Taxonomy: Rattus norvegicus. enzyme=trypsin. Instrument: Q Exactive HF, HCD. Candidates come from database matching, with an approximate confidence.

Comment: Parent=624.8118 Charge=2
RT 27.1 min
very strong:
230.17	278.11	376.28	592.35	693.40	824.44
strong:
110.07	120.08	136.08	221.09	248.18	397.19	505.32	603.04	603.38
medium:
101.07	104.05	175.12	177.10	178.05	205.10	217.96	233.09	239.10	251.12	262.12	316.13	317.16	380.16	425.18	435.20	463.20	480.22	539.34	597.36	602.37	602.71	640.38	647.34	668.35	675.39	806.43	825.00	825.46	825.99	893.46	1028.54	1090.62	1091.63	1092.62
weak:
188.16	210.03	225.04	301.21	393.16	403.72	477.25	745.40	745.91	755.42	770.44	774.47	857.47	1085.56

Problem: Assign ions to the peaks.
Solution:
  693.40 y4
  592.35 y3
  376.28 y1
  278.11 b3
  824.44 y5
  230.17 intact tag
  397.19 a4
  136.08 Y immonium
  120.08 F immonium
  505.32 y2
  221.09 b2
  262.12 internal-GGF
  177.10 internal-GF-CO
  104.05 M immonium
  425.18 b4
  233.09 internal-MT
  205.10 internal-GF
  806.43 y5-H2O
  675.39 y4-H2O
  1028.54 y7
  403.72 y5-H2O^2
  393.16 internal-GGFM
  1085.56 y8
  477.25 y6-H2O^2

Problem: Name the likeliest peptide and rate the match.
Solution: YGGFMTSEK[TMT6plex] - 99%

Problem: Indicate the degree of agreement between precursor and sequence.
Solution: The mass error is +2.5 ppm, as the calculated m/z is 624.8102.